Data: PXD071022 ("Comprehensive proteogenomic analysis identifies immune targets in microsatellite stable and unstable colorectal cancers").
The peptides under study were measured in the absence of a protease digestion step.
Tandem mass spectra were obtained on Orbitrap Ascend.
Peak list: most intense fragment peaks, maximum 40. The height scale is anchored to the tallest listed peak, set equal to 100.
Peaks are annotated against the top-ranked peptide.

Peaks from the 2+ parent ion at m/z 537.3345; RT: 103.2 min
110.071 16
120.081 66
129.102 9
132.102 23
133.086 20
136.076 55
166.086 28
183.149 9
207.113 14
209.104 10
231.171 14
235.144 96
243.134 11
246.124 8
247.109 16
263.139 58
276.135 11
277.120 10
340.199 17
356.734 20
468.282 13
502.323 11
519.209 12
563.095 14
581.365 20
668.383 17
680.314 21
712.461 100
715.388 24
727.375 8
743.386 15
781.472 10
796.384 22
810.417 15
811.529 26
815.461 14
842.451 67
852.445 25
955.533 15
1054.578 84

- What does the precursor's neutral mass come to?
  The expression (m/z − 1.00728) × 2 evaluates to 1072.654 Da.

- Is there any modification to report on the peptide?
  No, none.

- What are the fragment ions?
  132.102 -> y1 +L; 502.323 -> y4 +KEL; 712.461 -> y6 +PL; 356.734 -> y6(2+); 811.529 -> y7 +V; 263.139 -> b2 +VY; 235.144 -> a2; 468.282 -> internal-PLKE; 581.365 -> internal-PLKEL; 136.076 -> Imm-Y

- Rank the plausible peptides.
  VYVPLKELL
Match confidence: very high
Other contenders: none found

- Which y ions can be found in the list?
  y1, y4, y6 and y7.

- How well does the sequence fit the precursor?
  The calculated value is m/z 537.3339, and the resulting error is +1.1 ppm.

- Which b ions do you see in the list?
  b2.